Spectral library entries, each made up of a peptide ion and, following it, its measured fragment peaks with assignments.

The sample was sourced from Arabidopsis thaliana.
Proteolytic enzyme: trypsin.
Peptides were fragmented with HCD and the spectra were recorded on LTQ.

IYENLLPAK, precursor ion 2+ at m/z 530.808
101.071 99; 102.055 181 (imm E); 104.053 110; 110.072 192; 115.087 96; 120.081 797; 129.102 298 (y1-H2O); 130.065 74; 130.086 208 (y1-NH3); 133.043 84;
133.060 124; 136.076 999 (imm Y); 143.082 65; 143.118 523; 147.101 152; 147.113 403 (y1); 157.133 153; 159.092 167; 166.086 57; 169.097 70;
171.077 94; 171.113 304; 173.092 112; 173.128 227; 175.119 313; 181.060 88; 183.149 78; 185.055 76; 185.092 83; 185.129 56;
185.165 163; 187.107 67; 187.144 197; 190.065 81; 197.128 65; 199.071 183; 199.180 260; 200.139 116 (y2-H2O); 201.032 99; 201.124 158 (y2-NH3);
213.086 67; 213.159 67; 215.139 165; 216.098 344; 217.081 93; 218.059 431; 218.150 76 (y2); 226.082 188; 227.064 55; 227.175 208;
228.134 165; 243.133 61; 244.092 371; 245.074 115; 249.159 595 (a2); 260.196 126; 272.171 101; 274.119 179; 277.154 159 (b2); 284.161 72;
285.156 94; 286.139 55; 288.203 63; 300.156 66; 313.114 78; 313.155 297; 315.202 824 (y3); 357.176 233 (int. ENL); 361.198 143; 407.154 67 (int. YEN);
428.289 102 (y4); 438.207 78; 470.261 63 (int. ENLL); 500.281 67; 503.283 183; 512.326 261; 513.248 57; 513.340 63; 520.240 91 (b4); 562.274 120;
575.336 87; 601.323 80; 602.333 62; 616.369 178; 633.329 57 (b5); 655.416 92 (y6); 662.328 55; 663.340 183; 675.360 131; 704.377 124;
729.453 113; 735.343 72; 784.455 271 (y7); 790.387 240; 816.485 290; 834.416 87; 875.405 59; 889.460 127; 947.521 140 (y8); 955.509 79
Match confidence: 0.99

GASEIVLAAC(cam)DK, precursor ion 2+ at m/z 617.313
101.071 310 (a2); 102.055 417 (imm E); 110.071 181; 120.080 159; 129.065 196 (b2); 129.102 306 (y1-H2O); 130.086 92 (y1-NH3); 131.117 123; 133.042 132 (imm C(cam)); 136.075 999;
141.102 89; 143.117 98; 147.112 283 (y1); 158.092 95; 159.076 120; 171.076 129; 171.112 103; 173.128 175; 175.118 474; 181.061 135;
182.080 235; 185.164 798; 186.087 107; 187.070 249; 187.143 142; 197.127 129; 198.087 193 (b3-H2O); 199.070 287; 201.122 205; 203.102 161;
207.112 279; 209.055 100; 213.086 152; 213.159 630; 215.138 424; 216.097 220 (b3); 217.081 268; 225.121 126; 226.081 378; 227.065 86;
231.096 143; 242.149 138; 243.132 217; 244.092 250; 251.149 287; 253.116 93; 258.107 82; 262.139 102 (y2); 272.171 315; 274.185 133;
278.112 122; 281.123 123; 299.134 192; 309.118 194; 327.129 535 (b4-H2O); 330.166 122 (int. SEI); 345.139 263 (b4); 351.132 79; 373.254 135; 385.253 80;
422.166 188 (y3); 430.228 79 (a5); 437.226 120; 438.159 102; 440.213 113 (b5-H2O); 458.225 84 (b5); 469.264 236; 493.202 300 (y4); 494.216 86; 494.730 78;
501.312 222; 512.780 283; 520.236 86; 548.317 91; 564.242 398 (y5); 577.291 114; 581.789 79; 594.311 207; 594.812 331; 638.370 320;
659.323 80; 677.325 479 (y6); 687.340 177; 687.842 353; 692.317 152; 743.357 95; 767.413 240; 776.394 512 (y7); 805.406 182; 880.500 92;
889.476 217 (y8); 906.448 243; 937.514 215; 938.522 217; 991.440 110; 1019.529 228; 1024.546 184; 1025.550 195; 1187.613 82; 1188.613 106
Match confidence: 0.99

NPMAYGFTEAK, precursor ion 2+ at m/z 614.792
101.071 218; 102.055 63 (imm E); 104.053 135 (imm M); 110.071 52; 120.081 214 (imm F); 129.065 37; 129.102 213 (y1-H2O); 130.086 106 (y1-NH3); 136.075 649 (imm Y); 143.118 127;
147.112 242 (y1); 153.102 56; 155.081 41; 165.054 318; 171.112 145; 173.128 44; 175.119 87; 182.081 999; 184.107 97 (a2); 186.086 46;
187.144 87; 195.076 75 (b2-NH3); 200.102 45; 200.138 36 (y2-H2O); 201.105 101; 201.123 49 (y2-NH3); 207.112 583; 212.103 137 (b2); 215.139 50; 218.149 223 (y2);
223.108 50; 226.117 37; 228.134 123; 229.099 46; 235.107 122; 235.143 158; 244.128 54; 253.117 488; 260.197 59; 263.139 185;
271.139 55; 272.069 50; 272.171 164; 276.131 51; 284.106 38; 285.156 61; 299.169 38; 300.135 48 (int. PMA); 301.186 38; 308.105 55;
309.089 106; 310.124 55; 325.133 41 (b3-H2O); 325.187 38; 326.115 187 (b3-NH3); 329.181 49 (y3-H2O); 338.180 100; 342.176 46; 343.142 123 (b3); 347.189 38 (y3);
362.206 43; 363.164 49; 365.184 129; 397.151 77 (b4-NH3); 401.112 40; 414.179 53 (b4); 430.194 58; 444.192 68; 448.236 81 (y4); 464.254 94;
484.237 63; 488.734 118; 550.263 87; 557.764 70 (y10^2); 577.346 55; 587.299 45; 596.314 42; 597.316 92; 597.759 130; 598.253 101;
652.330 225 (y6); 670.308 43; 706.382 63; 717.416 49; 788.455 64; 799.342 48; 802.408 85; 815.391 211 (y7); 859.397 59; 859.479 43;
866.412 105; 877.406 83; 886.428 271 (y8); 913.449 37; 930.507 71; 976.469 38; 977.447 46; 994.466 42; 1017.470 100 (y9); 1058.585 45
Match confidence: 0.90

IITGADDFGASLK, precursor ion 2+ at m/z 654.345
101.071 54; 102.055 40; 110.071 49; 115.086 33; 120.081 239 (imm F); 129.102 153 (y1-H2O); 130.065 60; 130.086 56 (y1-NH3); 131.081 40; 133.043 72;
133.060 59; 136.075 338; 143.118 128; 147.112 150 (y1); 156.077 36; 159.076 223; 159.091 232; 171.113 65; 173.128 63; 175.119 193;
177.101 43; 183.076 88; 183.148 36; 185.091 35; 185.128 34; 187.071 129; 187.144 71; 199.071 36; 199.180 999 (a2); 201.088 43;
201.123 47; 211.144 37; 212.103 56 (int. TGA-H2O); 215.138 83; 226.118 54; 227.175 359 (b2); 228.134 46; 230.112 62 (int. TGA); 232.111 53; 233.167 36;
235.143 212; 240.134 55; 244.092 176; 247.074 35; 260.196 47 (y2); 261.159 70; 263.105 52; 263.139 55; 270.107 48; 288.117 48;
290.144 44; 294.121 38; 295.144 77; 311.171 38; 330.144 35; 331.144 39; 340.126 37; 345.140 33 (int. TGAD); 346.140 51; 347.227 70 (y3);
358.138 75; 360.189 37 (y7-H2O^2); 363.165 53 (int. FGAS); 391.155 36; 429.272 51; 456.188 59; 475.286 89 (y5); 478.212 34; 490.225 104; 549.252 53;
592.266 35; 603.306 110; 622.355 120 (y6); 628.341 172; 648.323 54; 702.377 65; 725.887 52; 737.382 84 (y7); 757.882 84; 763.347 82;
774.413 36; 775.409 116; 780.326 68; 817.402 104; 826.409 38; 834.380 141; 850.921 35; 851.367 151; 852.398 129; 877.467 40;
906.444 55; 918.451 202; 923.443 84 (y9); 950.433 46; 980.466 187 (y10); 1007.495 44; 1020.458 41; 1063.507 35 (y11-H2O); 1081.513 516 (y11); 1122.545 47
Match confidence: 0.99

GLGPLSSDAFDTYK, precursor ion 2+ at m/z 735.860
101.071 95; 102.055 78; 110.071 262; 111.044 87; 113.060 126; 115.087 71; 120.081 579 (imm F); 127.087 295; 129.054 82; 129.091 72;
129.102 322 (y1-H2O); 130.086 100 (y1-NH3); 131.070 368; 133.061 237; 133.086 999; 136.076 488 (imm Y); 137.060 83; 143.118 296 (a2); 147.101 600; 147.113 267 (y1);
149.081 272; 155.070 436; 155.081 434; 159.090 94; 169.133 66; 171.113 210 (b2); 172.108 64; 173.129 92; 175.119 151; 177.112 343;
183.149 382; 185.165 132; 187.070 67; 197.128 76; 199.096 143; 199.180 114; 201.124 91; 203.128 155; 204.098 82; 205.108 83;
211.144 197; 212.103 247; 213.159 67; 215.139 66; 216.098 76; 217.081 91; 221.139 125; 227.175 163; 228.134 116 (b3); 233.164 326;
235.144 81; 239.148 87; 240.170 110; 242.149 68; 250.119 318; 261.130 79; 261.159 153; 263.141 76; 266.126 87; 268.165 178 (int. LGP);
272.171 106; 278.113 360; 283.174 102; 294.180 63; 310.177 120 (y2); 325.188 63 (b4); 327.202 104; 331.174 78; 360.156 62; 377.182 296;
410.276 104; 411.223 169 (y3); 412.219 86; 440.215 65; 441.756 205; 526.247 81 (y4); 604.333 62; 622.295 257 (y11^2); 641.799 60 (y12-H2O^2); 650.806 80 (y12^2);
673.318 85 (y5); 707.381 68; 718.371 64; 719.376 140; 726.853 128 (parent-H2O^2); 744.359 151 (y6); 832.452 118; 859.382 107 (y7); 878.459 114; 882.503 343;
929.525 95; 930.516 99; 946.412 259 (y8); 995.514 129; 1033.446 637 (y9); 1092.639 230; 1141.604 84; 1146.533 136 (y10); 1211.586 193; 1300.607 82 (y12)
Match confidence: 0.99